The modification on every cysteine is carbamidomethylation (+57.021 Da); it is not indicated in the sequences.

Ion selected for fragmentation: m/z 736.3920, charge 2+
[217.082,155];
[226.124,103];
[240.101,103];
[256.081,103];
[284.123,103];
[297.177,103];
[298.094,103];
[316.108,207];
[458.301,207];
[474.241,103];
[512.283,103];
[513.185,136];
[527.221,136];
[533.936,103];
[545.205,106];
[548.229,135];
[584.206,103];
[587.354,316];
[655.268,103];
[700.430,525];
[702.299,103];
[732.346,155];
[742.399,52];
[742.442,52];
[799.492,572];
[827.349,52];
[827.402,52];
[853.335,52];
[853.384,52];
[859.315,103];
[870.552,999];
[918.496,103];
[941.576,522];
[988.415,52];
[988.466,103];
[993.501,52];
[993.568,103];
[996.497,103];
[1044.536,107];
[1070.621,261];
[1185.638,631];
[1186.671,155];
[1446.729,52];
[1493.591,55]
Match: GAGTDEAAVIEVLAR [99%]
Molecular formula: C62H106N18O23
Mass error: +1.1 ppm
Backbone bonds with an ion: 8 of 14
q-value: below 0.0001
Peak identities:
[217.082,155] internal TD;
[226.124,103] ?;
[240.101,103] ?;
[256.081,103] ?;
[284.123,103] ?;
[297.177,103] ?;
[298.094,103] ?;
[316.108,207] ?;
[458.301,207] y4;
[474.241,103] ?;
[512.283,103] ?;
[513.185,136] b6-H2O;
[527.221,136] ?;
[533.936,103] ?;
[545.205,106] ?;
[548.229,135] ?;
[584.206,103] ?;
[587.354,316] y5;
[655.268,103] b8-H2O;
[700.430,525] y6;
[702.299,103] ?;
[732.346,155] ?;
[742.399,52] ?;
[742.442,52] ?;
[799.492,572] y7;
[827.349,52] ?;
[827.402,52] ?;
[853.335,52] ?;
[853.384,52] ?;
[859.315,103] ?;
[870.552,999] y8;
[918.496,103] ?;
[941.576,522] y9;
[988.415,52] ?;
[988.466,103] ?;
[993.501,52] ?;
[993.568,103] ?;
[996.497,103] ?;
[1044.536,107] ?;
[1070.621,261] y10;
[1185.638,631] y11;
[1186.671,155] ?;
[1446.729,52] ?;
[1493.591,55] ?

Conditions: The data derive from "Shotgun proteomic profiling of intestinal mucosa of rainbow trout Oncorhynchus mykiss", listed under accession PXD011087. The sample analysed here came from Oncorhynchus mykiss. Sample conditions: material: posterior intestinal mucosa; treatment: mock exposure (sterile tryptic soya broth); time: 3 days post exposure; extract: FASP tryptic digest. Proteolytic enzyme: trypsin. MS used: TripleTOF 5600.